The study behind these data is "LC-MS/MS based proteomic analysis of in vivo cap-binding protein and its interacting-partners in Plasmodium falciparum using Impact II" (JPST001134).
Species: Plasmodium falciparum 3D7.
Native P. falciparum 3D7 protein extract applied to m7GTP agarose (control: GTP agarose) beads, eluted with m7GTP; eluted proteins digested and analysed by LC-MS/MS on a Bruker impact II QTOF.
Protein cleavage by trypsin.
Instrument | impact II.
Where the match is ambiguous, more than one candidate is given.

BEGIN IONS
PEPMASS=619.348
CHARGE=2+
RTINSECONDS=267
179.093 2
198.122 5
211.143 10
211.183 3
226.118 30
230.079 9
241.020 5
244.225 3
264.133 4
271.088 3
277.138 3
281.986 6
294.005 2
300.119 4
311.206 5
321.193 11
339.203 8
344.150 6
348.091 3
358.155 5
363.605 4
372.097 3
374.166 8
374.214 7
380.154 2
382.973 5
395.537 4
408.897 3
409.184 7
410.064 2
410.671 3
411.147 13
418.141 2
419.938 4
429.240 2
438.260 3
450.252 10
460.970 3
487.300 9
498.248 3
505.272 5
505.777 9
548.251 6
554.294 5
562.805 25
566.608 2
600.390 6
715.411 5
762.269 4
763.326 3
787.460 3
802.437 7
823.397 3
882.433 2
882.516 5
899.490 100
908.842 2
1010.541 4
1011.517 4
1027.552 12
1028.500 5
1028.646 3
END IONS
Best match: LPQPSDLLAQR, 99%
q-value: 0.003
From protein: Eukaryotic translation initiation factor 4E (PF3D7_0315100, O97266)
Location: 77-87
Species: Plasmodium falciparum
Measured neutral mass: 1236.681 Da
Order not fixed by the main ion series: A9-R11
Ions assigned:
ion	m/z
internal-PQ-CO	198.122
b2+	211.143
internal-PQ	226.118
internal-PSD	300.119
a3+	311.206
b3-H2O+	321.193
b3+	339.203
y3+	374.214
y8++	450.252
y4+	487.300
b5-H2O+	505.272
y10-NH3++	554.294
y10++	562.805
y5+	600.390
y6+	715.411
y7+	802.437
y8+	899.490
y9-NH3+	1010.541
y9+	1027.552